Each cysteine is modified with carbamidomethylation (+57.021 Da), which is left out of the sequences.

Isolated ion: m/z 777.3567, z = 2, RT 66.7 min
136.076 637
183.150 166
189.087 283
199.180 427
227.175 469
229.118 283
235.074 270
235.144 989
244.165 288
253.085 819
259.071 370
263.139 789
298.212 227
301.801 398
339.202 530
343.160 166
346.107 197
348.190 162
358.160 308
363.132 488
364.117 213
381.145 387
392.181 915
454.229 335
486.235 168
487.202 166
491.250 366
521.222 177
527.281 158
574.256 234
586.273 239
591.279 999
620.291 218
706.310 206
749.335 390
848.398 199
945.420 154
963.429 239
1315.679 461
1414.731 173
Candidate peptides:
1. YVEVEEVDPLQM[Oxidation]S | firm
Precursor mass error: +1.4 ppm; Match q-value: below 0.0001; Species: Sordaria macrospora; Order taken from the database: Y1-V2, P9-L10, M12-S13
Peaks accounted for:
y2: 253.085
y3: 381.145
y5: 591.279
y6: 706.310
b2: 263.139
b3: 392.181
b4: 491.250
b5: 620.291
b6: 749.335
b7: 848.398
b8: 963.429
y2-CH4SO: 189.087
y2-H2O: 235.074
y3-H2O: 363.132
y3-NH3: 364.117
y5-CH4SO: 527.281
y5-NH3: 574.256
b8-H2O: 945.420
a2: 235.144
internal VE: 229.118
internal PLQ: 339.202
internal EVE: 358.160
internal DPLQ: 454.229
internal PLQM[Oxidation]: 486.235
internal EVEE: 487.202
Y immonium: 136.076

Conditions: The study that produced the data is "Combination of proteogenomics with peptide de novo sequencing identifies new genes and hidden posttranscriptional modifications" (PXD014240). Material from Sordaria macrospora was analysed. Conditions of this sample: strain: R19027 (wild type); genotype: wild type; genome: PRJNA391581; material: mycelium; time: 7 days; medium: BMM liquid medium; method: trypsin digestion, pH 8. The protein sample was treated with trypsin for digestion.